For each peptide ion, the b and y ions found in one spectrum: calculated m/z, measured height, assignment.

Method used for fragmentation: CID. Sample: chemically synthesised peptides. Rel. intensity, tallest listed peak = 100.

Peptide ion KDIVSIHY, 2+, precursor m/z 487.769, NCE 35
182.081	6	y1
244.129	8	b2
319.140	26	y2
357.213	9	b3
366.208	5	y6^2+
397.232	100	b7^2+
432.224	5	y3
456.282	12	b4
519.256	23	y4
543.314	3	b5
618.325	19	y5
656.398	31	b6
731.409	24	y6
793.457	14	b7
846.436	62	y7

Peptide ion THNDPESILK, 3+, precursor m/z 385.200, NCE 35
130.602	2	y2^2+
147.113	4	y1
187.144	1	y3^2+
230.660	7	y4^2+
234.596	11	b4^2+
239.114	2	b2
260.197	8	y2
283.122	13	b5^2+
295.181	1	y5^2+
343.708	31	y6^2+
347.643	55	b6^2+
353.157	3	b3
373.281	100	y3
391.159	2	b7^2+
447.701	7	b8^2+
460.313	64	y4
468.184	44	b4
504.243	10	b9^2+
526.772	1	y9^2+
565.237	4	b5
589.356	4	y5
686.408	3	y6
694.279	4	b6

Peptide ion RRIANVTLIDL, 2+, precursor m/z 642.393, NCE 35
406.248	2	b7^2+
462.791	7	b8^2+
519.333	11	b9^2+
576.846	100	b10^2+
611.374	2	b5

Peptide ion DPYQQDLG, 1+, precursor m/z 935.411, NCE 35
376.150	3	b3
432.209	2	y4
504.209	12	b4
560.267	4	y5
632.267	19	b5
723.331	3	y6
747.294	25	b6
820.384	2	y7
860.378	100	b7

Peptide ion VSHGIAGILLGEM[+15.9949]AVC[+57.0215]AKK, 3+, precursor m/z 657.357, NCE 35
283.158	5	b6^2+
311.669	5	b7^2+
324.167	10	b3
338.694	5	y6^2+
346.245	2	y3
368.211	2	b8^2+
381.188	5	b4
412.212	7	y7^2+
476.733	2	y8^2+
481.295	2	b10^2+
494.272	10	b5
505.244	10	y9^2+
506.276	12	y4
509.806	2	b11^2+
561.786	15	y10^2+
565.309	10	b6
574.327	12	b12^2+
605.344	15	y5
618.328	17	y11^2+
622.331	10	b7
647.845	32	b13^2+
676.381	20	y6
683.363	5	b14^2+
703.381	15	y13^2+
732.898	5	b15^2+
735.415	15	b8
738.899	29	y14^2+
795.441	17	y15^2+
812.913	2	b16^2+
823.416	7	y7
823.952	100	y16^2+
848.499	22	b9
892.482	24	y17^2+
912.479	12	b18^2+
935.997	2	y18^2+
952.459	2	y8
961.583	7	b10
1009.481	17	y9
1122.565	5	y10

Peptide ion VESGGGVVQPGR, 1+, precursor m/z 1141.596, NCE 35
329.193	1	y3
457.252	4	y4
487.215	1	b6
556.320	2	y5
586.283	3	b7
655.389	2	y6
685.352	3	b8
712.410	3	y7
769.432	3	y8
813.410	5	b9
826.453	6	y9
913.485	100	y10

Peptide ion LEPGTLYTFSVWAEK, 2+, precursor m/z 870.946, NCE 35
533.272	1	y4
611.340	2	b6
719.372	1	y6
749.882	100	y13^2+
967.488	2	y8
1130.552	4	y9
1498.758	2	y13

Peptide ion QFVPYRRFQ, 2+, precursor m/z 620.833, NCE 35
276.134	17	b2
294.145	23	y2
375.203	20	b3
433.735	7	y6^2+
450.246	8	y3
472.255	1	b4
474.264	26	b7^2+
483.269	17	y7^2+
547.798	48	b8^2+
556.804	100	y8^2+
606.347	5	y4
791.420	2	b6
866.463	8	y6
947.521	8	b7
965.532	6	y7
1094.589	19	b8

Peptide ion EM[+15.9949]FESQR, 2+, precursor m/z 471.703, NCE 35
175.119	9	y1
260.130	5	y4^2+
277.085	34	b2
303.178	17	y2
333.664	8	y5^2+
390.210	100	y3
407.182	11	y6^2+
424.154	2	b3
519.252	37	y4
553.196	2	b4
666.321	66	y5

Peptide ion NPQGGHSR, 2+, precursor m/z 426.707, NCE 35
175.119	2	y1
212.103	2	b2
262.151	7	y2
296.135	2	b6^2+
321.159	18	y6^2+
339.651	1	b7^2+
340.162	12	b3
369.686	100	y7^2+
397.183	5	b4
399.210	7	y3
454.204	1	b5
456.231	8	y4
513.253	42	y5
591.263	13	b6
641.311	12	y6
678.295	3	b7

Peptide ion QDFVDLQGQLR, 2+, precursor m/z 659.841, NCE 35
244.093	6	b2
288.203	12	y2
357.716	2	y6^2+
391.161	17	b3
416.262	7	y3
464.764	10	y8^2+
473.283	100	y4
490.230	13	b4
538.298	7	y9^2+
601.342	57	y5
605.257	9	b5
714.426	33	y6
718.341	9	b6
829.453	99	y7
846.399	13	b7
903.421	2	b8
928.521	25	y8
1031.479	5	b9
1075.589	20	y9
1144.563	5	b10
1190.616	1	y10

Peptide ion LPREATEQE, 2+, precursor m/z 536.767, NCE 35
211.144	2	b2
276.119	15	y2
367.245	9	b3
399.211	9	b7^2+
405.162	6	y3
431.699	2	y7^2+
463.241	100	b8^2+
480.225	22	y8^2+
496.288	5	b4
506.209	16	y4
567.325	25	b5
577.246	1	y5
668.373	24	b6
706.289	4	y6
797.415	78	b7
862.390	6	y7
925.474	28	b8
959.443	5	y8

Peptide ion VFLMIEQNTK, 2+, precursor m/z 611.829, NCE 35
247.144	53	b2
248.160	9	y2
360.228	58	b3
362.203	17	y3
366.698	1	y6^2+
488.760	42	y8^2+
490.262	28	y4
491.269	38	b4
562.294	16	y9^2+
604.353	29	b5
619.305	59	y5
732.389	100	y6
733.395	38	b6
861.454	13	b7
863.429	84	y7
975.497	5	b8
976.513	92	y8
1076.544	9	b9
1123.582	2	y9